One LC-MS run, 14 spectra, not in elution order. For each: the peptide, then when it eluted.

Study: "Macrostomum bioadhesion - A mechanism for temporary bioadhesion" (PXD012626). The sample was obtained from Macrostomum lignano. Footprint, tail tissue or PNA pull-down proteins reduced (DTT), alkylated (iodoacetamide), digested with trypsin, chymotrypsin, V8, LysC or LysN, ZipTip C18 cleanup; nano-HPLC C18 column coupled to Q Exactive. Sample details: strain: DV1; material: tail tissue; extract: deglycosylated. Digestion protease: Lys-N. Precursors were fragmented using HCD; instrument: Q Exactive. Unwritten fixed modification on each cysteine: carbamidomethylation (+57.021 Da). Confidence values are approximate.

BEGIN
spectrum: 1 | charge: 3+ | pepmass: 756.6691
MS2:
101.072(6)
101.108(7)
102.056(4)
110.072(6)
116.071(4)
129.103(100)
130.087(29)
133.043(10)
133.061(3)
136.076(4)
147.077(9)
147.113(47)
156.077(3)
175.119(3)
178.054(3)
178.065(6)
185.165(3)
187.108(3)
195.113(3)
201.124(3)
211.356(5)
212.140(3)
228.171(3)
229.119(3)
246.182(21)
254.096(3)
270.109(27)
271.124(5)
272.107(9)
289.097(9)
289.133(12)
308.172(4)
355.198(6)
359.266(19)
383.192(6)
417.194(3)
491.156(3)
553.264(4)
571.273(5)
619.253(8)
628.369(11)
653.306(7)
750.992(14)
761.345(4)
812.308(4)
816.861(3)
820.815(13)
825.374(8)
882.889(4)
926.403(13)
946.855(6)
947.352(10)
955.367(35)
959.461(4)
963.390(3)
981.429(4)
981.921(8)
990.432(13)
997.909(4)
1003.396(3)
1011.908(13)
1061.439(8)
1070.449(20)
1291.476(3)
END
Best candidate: KCQSN(+0.98)QSESGRCGCPGDLVK (very strong)
Explained peaks:
101.07: imm. Q
101.11: a1
102.06: imm. E
129.10: y1-H2O
130.09: y1-NH3
133.04: imm. C(cam)
147.11: y1
201.12: internal-DL-CO
228.17: y2-H2O
229.12: internal-DL
246.18: y2
270.11: internal-PGD
271.12: b2-H2O
272.11: b2-NH3
289.10: internal-CQ
289.13: b2
359.27: y3
383.19: internal-PGDL
417.19: b3
491.16: internal-CQSN(+0.98)
619.25: b5
628.37: y6
653.31: y12^2
750.99: prec-NH3^3
761.35: y14^2
812.31: b14-NH3^2
816.86: y15-NH3^2
820.82: b14^2
825.37: y15^2
882.89: y16^2
926.40: y17^2
946.86: b17-NH3^2
947.35: b17-NH3^2 iso1
955.37: b17^2
963.39: b8
981.43: y18-H2O^2
981.92: y18-NH3^2
990.43: y18^2
1003.40: b18-NH3^2
1011.91: b18^2
1061.44: b19^2
1070.45: y19^2
tR = 20.2 min

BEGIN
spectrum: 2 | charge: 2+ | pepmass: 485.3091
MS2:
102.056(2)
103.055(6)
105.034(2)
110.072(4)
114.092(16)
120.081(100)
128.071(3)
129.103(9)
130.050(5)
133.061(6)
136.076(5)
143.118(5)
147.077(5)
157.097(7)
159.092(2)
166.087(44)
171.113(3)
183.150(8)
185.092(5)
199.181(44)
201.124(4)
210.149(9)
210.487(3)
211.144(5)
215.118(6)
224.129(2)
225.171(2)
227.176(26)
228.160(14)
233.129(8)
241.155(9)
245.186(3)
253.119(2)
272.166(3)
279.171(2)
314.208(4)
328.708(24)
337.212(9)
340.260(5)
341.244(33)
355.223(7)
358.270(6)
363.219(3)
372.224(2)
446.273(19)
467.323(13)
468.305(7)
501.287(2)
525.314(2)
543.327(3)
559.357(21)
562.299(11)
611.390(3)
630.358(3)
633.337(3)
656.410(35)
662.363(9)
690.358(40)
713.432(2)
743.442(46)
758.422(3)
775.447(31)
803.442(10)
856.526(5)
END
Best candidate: LLSPLARSL (very strong)
Explained peaks:
114.09: y1-H2O
199.18: a2
201.12: y2-H2O
227.18: b2
314.21: b3
328.71: y6^2
363.22: y7-H2O^2
372.22: y7^2
446.27: y4
525.31: internal-PLARS
559.36: y5
656.41: y6
743.44: y7
856.53: y8
tR = 41.2 min

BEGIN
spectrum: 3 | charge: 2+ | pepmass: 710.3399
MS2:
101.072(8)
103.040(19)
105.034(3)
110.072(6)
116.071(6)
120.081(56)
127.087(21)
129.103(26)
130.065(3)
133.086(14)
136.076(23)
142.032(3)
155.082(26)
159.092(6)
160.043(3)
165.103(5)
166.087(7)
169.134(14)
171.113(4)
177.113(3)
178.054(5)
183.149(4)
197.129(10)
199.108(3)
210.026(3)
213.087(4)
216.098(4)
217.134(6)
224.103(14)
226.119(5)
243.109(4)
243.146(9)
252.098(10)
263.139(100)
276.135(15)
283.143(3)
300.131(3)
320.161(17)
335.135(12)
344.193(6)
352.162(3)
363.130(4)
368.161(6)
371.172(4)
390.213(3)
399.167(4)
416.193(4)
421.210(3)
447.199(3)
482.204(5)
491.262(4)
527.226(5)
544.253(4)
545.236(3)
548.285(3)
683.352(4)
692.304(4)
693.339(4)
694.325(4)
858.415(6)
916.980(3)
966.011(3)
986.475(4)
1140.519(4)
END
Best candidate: KNTFGYFQNGPF (very strong)
Explained peaks:
101.07: imm. Q
120.08: imm. F
127.09: internal-GP-CO
136.08: imm. Y
155.08: internal-GP
166.09: y1
216.10: internal-NT
226.12: b2-NH3
243.11: internal-QN
243.15: b2
263.14: y2
276.14: internal-FQ
300.13: internal-QNG
320.16: y3
344.19: b3
368.16: internal-FGY
416.19: y4-H2O
447.20: internal-FQNG
491.26: b4
545.24: y5-NH3
548.29: b5
692.30: y6-NH3
693.34: b6-H2O
694.33: b6-NH3
858.42: b7
986.48: b8
1140.52: b10-NH3
tR = 47.6 min

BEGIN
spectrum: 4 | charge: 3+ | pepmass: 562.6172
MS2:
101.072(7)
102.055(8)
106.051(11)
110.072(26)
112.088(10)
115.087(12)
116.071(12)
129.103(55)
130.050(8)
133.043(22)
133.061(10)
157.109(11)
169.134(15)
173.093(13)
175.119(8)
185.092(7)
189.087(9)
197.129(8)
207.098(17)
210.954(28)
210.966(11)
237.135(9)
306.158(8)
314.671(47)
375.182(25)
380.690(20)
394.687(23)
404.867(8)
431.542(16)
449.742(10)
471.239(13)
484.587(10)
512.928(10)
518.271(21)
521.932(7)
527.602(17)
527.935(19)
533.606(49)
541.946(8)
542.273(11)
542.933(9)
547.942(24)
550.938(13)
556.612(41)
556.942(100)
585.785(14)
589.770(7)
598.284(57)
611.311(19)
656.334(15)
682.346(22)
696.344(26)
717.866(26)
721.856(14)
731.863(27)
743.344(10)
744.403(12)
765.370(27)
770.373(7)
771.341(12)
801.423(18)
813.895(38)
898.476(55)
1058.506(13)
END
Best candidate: RSMPRCPGGGRPVATS (very strong)
Explained peaks:
106.05: y1
112.09: imm. R-NH3
133.04: imm. C(cam)
169.13: internal-PV-CO
173.09: internal-AT
189.09: y2-H2O
197.13: internal-PV
207.10: y2
306.16: b5-NH3^2
314.67: b5^2
375.18: b3
394.69: b6^2
449.74: y10^2
556.61: prec-H2O^3
556.94: prec-NH3^3
598.28: b11-NH3^2
611.31: b5-NH3
656.33: y13^2
696.34: b13-NH3^2
721.86: y14^2
731.86: b14-NH3^2
744.40: y8
765.37: y15^2
771.34: b6-NH3
801.42: y9
898.48: y10
1058.51: y11
tR = 18.0 min

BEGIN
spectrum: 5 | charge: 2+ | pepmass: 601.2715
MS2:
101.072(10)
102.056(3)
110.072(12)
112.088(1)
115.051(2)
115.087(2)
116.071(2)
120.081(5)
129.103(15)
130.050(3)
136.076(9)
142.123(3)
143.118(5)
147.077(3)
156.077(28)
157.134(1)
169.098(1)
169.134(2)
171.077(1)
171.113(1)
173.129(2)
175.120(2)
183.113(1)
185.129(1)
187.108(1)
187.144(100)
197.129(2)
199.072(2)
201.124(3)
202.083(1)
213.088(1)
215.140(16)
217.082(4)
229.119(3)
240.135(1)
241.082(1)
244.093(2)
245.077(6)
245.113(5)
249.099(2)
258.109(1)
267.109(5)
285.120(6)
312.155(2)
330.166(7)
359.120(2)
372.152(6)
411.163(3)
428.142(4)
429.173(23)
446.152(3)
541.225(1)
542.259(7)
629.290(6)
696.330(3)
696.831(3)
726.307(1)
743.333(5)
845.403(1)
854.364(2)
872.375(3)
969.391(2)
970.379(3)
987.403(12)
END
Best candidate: TLDENSIGSEH (very strong)
Explained peaks:
102.06: imm. E
110.07: imm. H
143.12: internal-IG-CO
156.08: y1
171.11: internal-IG
173.13: internal-SI-CO
183.11: internal-SI-H2O
187.14: a2
197.13: b2-H2O
199.07: internal-SE-H2O
201.12: internal-SI
202.08: internal-NS
215.14: b2
217.08: internal-SE
229.12: internal-LD
244.09: internal-EN
245.08: internal-DE
267.11: y2-H2O
285.12: y2
312.16: b3-H2O
330.17: b3
359.12: internal-DEN
372.15: y3
411.16: y4-H2O
429.17: y4
446.15: internal-DENS
542.26: y5
629.29: y6
726.31: y7-NH3
743.33: y7
854.36: y8-H2O
872.38: y8
969.39: y9-H2O
970.38: y9-NH3
987.40: y9
tR = 24.4 min

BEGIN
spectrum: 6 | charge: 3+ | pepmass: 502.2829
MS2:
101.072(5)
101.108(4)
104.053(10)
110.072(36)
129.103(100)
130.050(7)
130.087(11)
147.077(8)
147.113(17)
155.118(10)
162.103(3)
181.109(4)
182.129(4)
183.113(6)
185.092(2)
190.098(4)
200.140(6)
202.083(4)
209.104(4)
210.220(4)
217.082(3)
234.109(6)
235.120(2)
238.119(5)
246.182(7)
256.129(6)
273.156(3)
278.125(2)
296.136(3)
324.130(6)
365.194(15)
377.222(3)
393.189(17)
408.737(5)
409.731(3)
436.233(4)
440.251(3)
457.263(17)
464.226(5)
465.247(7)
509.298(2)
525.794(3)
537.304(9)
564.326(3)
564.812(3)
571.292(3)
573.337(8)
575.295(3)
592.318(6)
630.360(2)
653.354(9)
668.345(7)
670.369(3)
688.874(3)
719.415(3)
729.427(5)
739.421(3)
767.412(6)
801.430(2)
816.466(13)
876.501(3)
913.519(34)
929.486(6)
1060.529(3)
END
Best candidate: KAPSAHPPTLQMVK (very strong)
Explained peaks:
101.07: imm. Q
101.11: a1
104.05: imm. M
110.07: imm. H
129.10: y1-H2O
130.09: y1-NH3
147.11: y1
182.13: b2-H2O
183.11: b2-NH3
200.14: b2
238.12: internal-APS-H2O
246.18: y2
256.13: internal-APS
278.13: internal-SAH-H2O
296.14: internal-SAH
377.22: y3
393.19: internal-PSAH
408.74: y7^2
440.25: internal-PTLQ
457.26: y8^2
525.79: y9^2
537.30: internal-PPTLQ
564.33: a6
564.81: b11^2
571.29: internal-PTLQM
575.30: b6-NH3
592.32: b6
653.35: y12^2
668.35: internal-PPTLQM
688.87: y13^2
719.42: y6
816.47: y7
913.52: y8
tR = 25.7 min

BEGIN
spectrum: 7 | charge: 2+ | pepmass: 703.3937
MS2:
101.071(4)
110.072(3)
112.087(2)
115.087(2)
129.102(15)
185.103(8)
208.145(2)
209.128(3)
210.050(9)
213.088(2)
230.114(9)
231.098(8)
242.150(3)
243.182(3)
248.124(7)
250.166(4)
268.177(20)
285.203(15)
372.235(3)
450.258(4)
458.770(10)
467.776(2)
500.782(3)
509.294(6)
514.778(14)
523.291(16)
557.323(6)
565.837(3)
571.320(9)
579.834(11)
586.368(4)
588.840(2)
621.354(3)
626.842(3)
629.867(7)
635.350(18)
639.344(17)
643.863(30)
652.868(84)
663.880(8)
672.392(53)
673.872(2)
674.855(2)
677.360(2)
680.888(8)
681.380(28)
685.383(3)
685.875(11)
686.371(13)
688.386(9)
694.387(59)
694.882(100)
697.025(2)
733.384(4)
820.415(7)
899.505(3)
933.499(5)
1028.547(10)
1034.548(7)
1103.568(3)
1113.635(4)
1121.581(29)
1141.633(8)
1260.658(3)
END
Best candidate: KRSTISSREIQT (very strong)
Explained peaks:
101.07: imm. Q
112.09: imm. R-NH3
230.11: y2-H2O
231.10: y2-NH3
242.15: internal-IQ
248.12: y2
268.18: b2-NH3
285.20: b2
372.24: b3
450.26: b8-NH3^2
458.77: b8^2
514.78: b9-NH3^2
523.29: b9^2
571.32: b10-NH3^2
579.83: b10^2
586.37: b5
635.35: b11-NH3^2
639.34: y11^2
643.86: b11^2
694.39: prec-H2O^2
694.88: prec-NH3^2
733.38: y6
820.42: y7
899.51: b8-NH3
933.50: y8
1028.55: b9-NH3
1034.55: y9
1103.57: y10-H2O
1121.58: y10
1141.63: b10-NH3
1260.66: y11-NH3
tR = 17.3 min

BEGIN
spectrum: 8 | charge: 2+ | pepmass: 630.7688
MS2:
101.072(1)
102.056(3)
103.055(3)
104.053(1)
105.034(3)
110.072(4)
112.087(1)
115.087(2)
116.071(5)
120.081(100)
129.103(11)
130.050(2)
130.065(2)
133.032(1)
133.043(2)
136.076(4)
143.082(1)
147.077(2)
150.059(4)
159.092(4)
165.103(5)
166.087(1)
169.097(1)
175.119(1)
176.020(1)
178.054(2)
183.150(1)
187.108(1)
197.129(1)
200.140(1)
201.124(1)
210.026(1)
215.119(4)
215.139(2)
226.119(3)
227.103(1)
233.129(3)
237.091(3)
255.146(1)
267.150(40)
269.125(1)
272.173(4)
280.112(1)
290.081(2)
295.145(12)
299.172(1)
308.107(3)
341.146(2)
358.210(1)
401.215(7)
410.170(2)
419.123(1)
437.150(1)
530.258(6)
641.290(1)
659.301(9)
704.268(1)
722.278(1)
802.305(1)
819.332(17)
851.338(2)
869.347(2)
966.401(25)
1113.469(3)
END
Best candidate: FFFCEEERP (strong)
Explained peaks:
102.06: imm. E
112.09: imm. R-NH3
116.07: y1
120.08: imm. F
133.04: imm. C(cam)
255.15: y2-NH3
267.15: a2
272.17: y2
280.11: internal-FC-CO
290.08: internal-CE
295.15: b2
308.11: internal-FC
401.22: y3
410.17: y6^2
419.12: internal-CEE
437.15: internal-FCE
530.26: y4
641.29: y5-H2O
659.30: y5
802.31: y6-NH3
819.33: y6
966.40: y7
1113.47: y8
tR = 41.3 min

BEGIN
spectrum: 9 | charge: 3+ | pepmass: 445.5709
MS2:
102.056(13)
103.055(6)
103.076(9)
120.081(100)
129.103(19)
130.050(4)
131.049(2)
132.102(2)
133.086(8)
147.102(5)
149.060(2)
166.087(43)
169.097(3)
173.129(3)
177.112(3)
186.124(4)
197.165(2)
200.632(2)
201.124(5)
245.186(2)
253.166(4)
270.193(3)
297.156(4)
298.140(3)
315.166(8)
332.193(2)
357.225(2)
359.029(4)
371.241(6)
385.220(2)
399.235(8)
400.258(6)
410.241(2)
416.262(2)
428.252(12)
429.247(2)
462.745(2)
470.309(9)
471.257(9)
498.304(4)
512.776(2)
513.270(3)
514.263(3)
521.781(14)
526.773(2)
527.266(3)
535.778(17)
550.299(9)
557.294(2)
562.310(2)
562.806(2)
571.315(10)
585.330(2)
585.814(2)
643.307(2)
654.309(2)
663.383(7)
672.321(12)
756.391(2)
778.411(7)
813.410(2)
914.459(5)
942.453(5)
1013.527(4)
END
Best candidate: KGEIEDIREVF (very strong)
Explained peaks:
102.06: imm. E
120.08: imm. F
166.09: y1
169.10: b2-NH3
186.12: b2
270.19: internal-IR
297.16: b3-H2O
298.14: b3-NH3
315.17: b3
332.19: y5^2
385.22: internal-DIR
399.24: internal-IRE
400.26: a4
410.24: b4-H2O
428.25: b4
462.75: b8-NH3^2
471.26: b8^2
498.30: internal-IREV
514.26: internal-EDIR
526.77: b9-H2O^2
527.27: b9-NH3^2
535.78: b9^2
550.30: y4
557.29: b5
654.31: b6-H2O
663.38: y5
672.32: b6
778.41: y6
tR = 40.8 min

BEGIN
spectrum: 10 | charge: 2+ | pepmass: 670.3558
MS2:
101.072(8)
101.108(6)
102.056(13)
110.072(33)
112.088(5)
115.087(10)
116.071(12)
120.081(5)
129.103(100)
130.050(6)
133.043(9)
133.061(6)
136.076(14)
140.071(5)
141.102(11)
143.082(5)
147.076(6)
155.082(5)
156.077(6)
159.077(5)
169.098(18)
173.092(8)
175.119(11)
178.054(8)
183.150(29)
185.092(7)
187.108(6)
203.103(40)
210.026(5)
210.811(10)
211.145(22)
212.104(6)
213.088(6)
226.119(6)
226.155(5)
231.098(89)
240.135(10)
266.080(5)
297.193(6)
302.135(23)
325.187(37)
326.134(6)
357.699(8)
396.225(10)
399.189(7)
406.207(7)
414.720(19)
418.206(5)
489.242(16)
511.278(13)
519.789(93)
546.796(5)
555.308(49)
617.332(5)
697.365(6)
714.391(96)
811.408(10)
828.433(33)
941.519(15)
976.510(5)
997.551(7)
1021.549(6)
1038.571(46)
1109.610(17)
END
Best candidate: TEAPLNPKANRE (very strong)
Explained peaks:
101.11: imm. K
102.06: imm. E
112.09: imm. R-NH3
130.05: y1-H2O
141.10: internal-AP-CO
169.10: internal-AP
183.15: internal-PL-CO
203.10: a2
211.15: internal-PL
212.10: internal-NP
213.09: b2-H2O
226.16: internal-PK
231.10: b2
297.19: internal-PKA
302.14: b3
325.19: internal-PLN
357.70: y6^2
396.23: internal-APLN
399.19: b4
406.21: y7-NH3^2
414.72: y7^2
418.21: y3
489.24: y4
511.28: y9-NH3^2
519.79: y9^2
546.80: y10-NH3^2
555.31: y10^2
617.33: y5
697.37: y6-NH3
714.39: y6
811.41: y7-NH3
828.43: y7
941.52: y8
1021.55: y9-NH3
1038.57: y9
1109.61: y10
tR = 18.6 min

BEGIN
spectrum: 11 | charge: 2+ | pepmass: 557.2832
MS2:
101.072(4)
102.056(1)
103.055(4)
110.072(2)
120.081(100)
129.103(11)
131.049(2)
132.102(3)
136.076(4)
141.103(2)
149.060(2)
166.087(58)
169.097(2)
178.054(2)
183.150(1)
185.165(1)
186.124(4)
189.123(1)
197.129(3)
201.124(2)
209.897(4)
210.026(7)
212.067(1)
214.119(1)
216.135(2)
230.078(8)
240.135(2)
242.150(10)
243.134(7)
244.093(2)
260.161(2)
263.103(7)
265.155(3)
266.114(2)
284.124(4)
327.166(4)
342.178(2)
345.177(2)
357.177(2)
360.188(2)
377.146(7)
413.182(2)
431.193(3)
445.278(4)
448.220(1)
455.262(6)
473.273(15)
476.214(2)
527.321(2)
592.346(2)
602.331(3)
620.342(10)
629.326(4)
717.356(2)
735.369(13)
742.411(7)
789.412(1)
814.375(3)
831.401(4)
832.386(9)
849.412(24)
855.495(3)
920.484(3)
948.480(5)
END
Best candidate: KSGSIFDNVF (very strong)
Explained peaks:
120.08: imm. F
166.09: y1
186.12: internal-NV-CO
201.12: internal-SI
214.12: internal-NV
216.14: b2
230.08: internal-DN
263.10: internal-FD
265.16: y2
342.18: b4-H2O
345.18: internal-SGSI
360.19: b4
377.15: internal-FDN
445.28: a5
455.26: b5-H2O
473.27: b5
476.21: y4-H2O
592.35: a6
602.33: b6-H2O
620.34: b6
717.36: b7-H2O
735.37: b7
831.40: b8-H2O
832.39: b8-NH3
849.41: b8
920.48: a9
948.48: b9
tR = 49.4 min

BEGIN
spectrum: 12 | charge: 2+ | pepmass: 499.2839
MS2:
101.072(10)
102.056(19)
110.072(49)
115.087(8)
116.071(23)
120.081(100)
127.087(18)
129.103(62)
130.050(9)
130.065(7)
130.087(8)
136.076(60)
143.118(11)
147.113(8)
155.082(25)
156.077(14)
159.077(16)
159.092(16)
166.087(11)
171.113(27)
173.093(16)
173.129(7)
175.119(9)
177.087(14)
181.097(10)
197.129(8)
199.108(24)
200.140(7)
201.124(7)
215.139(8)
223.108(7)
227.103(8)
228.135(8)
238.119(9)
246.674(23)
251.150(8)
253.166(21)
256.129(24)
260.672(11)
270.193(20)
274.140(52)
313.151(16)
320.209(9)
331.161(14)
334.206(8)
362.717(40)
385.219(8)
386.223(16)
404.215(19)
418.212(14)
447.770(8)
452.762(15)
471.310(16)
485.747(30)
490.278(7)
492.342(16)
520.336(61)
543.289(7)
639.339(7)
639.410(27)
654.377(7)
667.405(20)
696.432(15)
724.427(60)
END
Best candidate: IRIHFGPTG (very strong)
Explained peaks:
110.07: imm. H
120.08: imm. F
127.09: internal-GP-CO
155.08: internal-GP
159.08: y2-H2O
171.11: internal-PT-CO
177.09: y2
181.10: internal-PT-H2O
199.11: internal-PT
251.15: internal-IH
253.17: b2-NH3
256.13: y3-H2O
260.67: b4^2
270.19: b2
274.14: y3
313.15: y4-H2O
331.16: y4
334.21: b5^2
362.72: b6^2
452.76: b8-H2O^2
490.28: prec-H2O^2
492.34: a4
520.34: b4
639.41: a5
667.41: b5
696.43: a6
724.43: b6
tR = 32.5 min

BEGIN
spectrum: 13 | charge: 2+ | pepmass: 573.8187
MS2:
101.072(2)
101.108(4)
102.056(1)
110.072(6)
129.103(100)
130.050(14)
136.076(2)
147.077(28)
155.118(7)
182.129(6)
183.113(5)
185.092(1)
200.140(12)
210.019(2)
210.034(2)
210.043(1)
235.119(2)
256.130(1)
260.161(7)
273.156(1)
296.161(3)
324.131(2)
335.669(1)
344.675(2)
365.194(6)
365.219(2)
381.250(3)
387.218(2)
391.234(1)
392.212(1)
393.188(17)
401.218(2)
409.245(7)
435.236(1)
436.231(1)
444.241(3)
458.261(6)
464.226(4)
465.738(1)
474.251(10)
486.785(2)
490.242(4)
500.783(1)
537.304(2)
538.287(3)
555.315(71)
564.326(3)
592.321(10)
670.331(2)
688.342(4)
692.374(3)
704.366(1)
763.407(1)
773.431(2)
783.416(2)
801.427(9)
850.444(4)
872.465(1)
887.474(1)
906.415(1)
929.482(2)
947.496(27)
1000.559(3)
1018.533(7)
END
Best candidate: KAPSAHPPTLQ (very strong)
Explained peaks:
101.07: imm. Q
101.11: a1
110.07: imm. H
130.05: y1-NH3
147.08: y1
182.13: b2-H2O
183.11: b2-NH3
185.09: internal-PS
200.14: b2
235.12: internal-HP
256.13: internal-APS
260.16: y2
296.16: internal-PPT
393.19: internal-PSAH
409.25: internal-PPTL
435.24: b9-H2O^2
444.24: b9^2
458.26: y4
465.74: y9-NH3^2
474.25: y9^2
490.24: internal-PSAHP
500.78: b10^2
537.30: y5-H2O
538.29: y5-NH3
555.32: y5
564.33: a6
592.32: b6
692.37: y6
763.41: y7
850.44: y8
887.47: b9
929.48: y9-H2O
947.50: y9
1000.56: b10
1018.53: y10
tR = 20.8 min

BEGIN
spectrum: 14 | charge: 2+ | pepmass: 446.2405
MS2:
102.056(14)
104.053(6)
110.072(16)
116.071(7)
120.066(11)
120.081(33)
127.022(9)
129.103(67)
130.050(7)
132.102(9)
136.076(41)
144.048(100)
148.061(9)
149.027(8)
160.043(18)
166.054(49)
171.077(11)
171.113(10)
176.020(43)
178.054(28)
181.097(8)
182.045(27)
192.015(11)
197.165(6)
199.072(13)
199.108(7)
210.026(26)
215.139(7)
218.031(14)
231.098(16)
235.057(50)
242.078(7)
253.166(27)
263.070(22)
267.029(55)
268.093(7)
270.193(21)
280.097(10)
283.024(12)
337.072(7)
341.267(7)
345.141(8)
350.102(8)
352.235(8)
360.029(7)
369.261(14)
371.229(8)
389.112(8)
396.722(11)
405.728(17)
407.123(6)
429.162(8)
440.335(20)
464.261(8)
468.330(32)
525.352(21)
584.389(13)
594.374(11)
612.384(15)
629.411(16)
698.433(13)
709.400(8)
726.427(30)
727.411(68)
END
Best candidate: LRVVGSNM(+15.99) (very strong)
Explained peaks:
102.06: y1-CH4SO
104.05: imm. M
166.05: y1
253.17: b2-NH3
263.07: y2-NH3
270.19: b2
280.10: y2
341.27: a3
350.10: y3-NH3
352.24: b3-NH3
369.26: b3
407.12: y4-NH3
440.34: a4
468.33: b4
525.35: b5
584.39: a6
594.37: b6-H2O
612.38: b6
698.43: a7
709.40: b7-NH3
726.43: b7
tR = 27.8 min